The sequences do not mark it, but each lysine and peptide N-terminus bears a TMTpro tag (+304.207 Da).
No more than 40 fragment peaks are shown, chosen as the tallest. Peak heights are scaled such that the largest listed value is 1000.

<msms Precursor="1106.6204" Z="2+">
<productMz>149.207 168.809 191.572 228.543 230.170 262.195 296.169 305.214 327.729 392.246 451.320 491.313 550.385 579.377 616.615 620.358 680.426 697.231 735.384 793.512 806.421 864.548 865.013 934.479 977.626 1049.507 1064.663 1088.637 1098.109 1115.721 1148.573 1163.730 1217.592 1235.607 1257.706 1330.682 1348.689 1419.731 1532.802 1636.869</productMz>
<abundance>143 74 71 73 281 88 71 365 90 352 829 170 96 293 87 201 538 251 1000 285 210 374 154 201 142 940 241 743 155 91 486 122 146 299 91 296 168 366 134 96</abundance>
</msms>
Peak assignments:
451.320  y(1) +K
579.377  y(2) +Q
680.426  y(3) +T
793.512  y(4) +L
864.548  y(5) +A
977.626  y(6) +L
1064.663  y(7) +S
1163.730  y(8) +V
392.246  b(1) +S
491.313  b(2) +V
620.358  b(3) +E
735.384  b(4) +D
806.421  b(5) +A
934.479  b(6) +Q
1049.507  b(7) +D
1148.573  b(8) +V
1235.607  b(9) +S
1348.689  b(10) +L
1419.731  b(11) +A
1532.802  b(12) +L
1217.592  b(9)-H2O
1330.682  b(10)-H2O
1098.109  prec-NH3++
305.214  whole tag
Putative IDs:
* SVEDAQDVSLALTQK (secure)
Formula: C83[13C]14H164N20[15N]4O33; Calculated monoisotopic mass: 2211.2244 Da; Error: +0.8 ppm; Organism: Mus musculus; Order not fixed by the main ion series: none

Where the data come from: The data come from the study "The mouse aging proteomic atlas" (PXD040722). Sample source (organism): Mus musculus. Proteomic atlas of aging across eight mouse tissues (aorta, brain, heart, kidney, liver, lung, gastrocnemius muscle, abdominal skin) from male mice aged 6, 15, 24 and 30 months, with 4 biological replicates per age. Whole-tissue lysates and, for five tissues, a low-soluble protein-enriched fraction were analysed with TMT16plex labelling, so each multiplexed run combines all ages. Sample details: strain: C57BL/6J; genotype: wild type; mixed in run: ages 6, 15, 24 and 30 months. The proteins underwent trypsin digestion. Spectra were acquired on Orbitrap Fusion Lumos.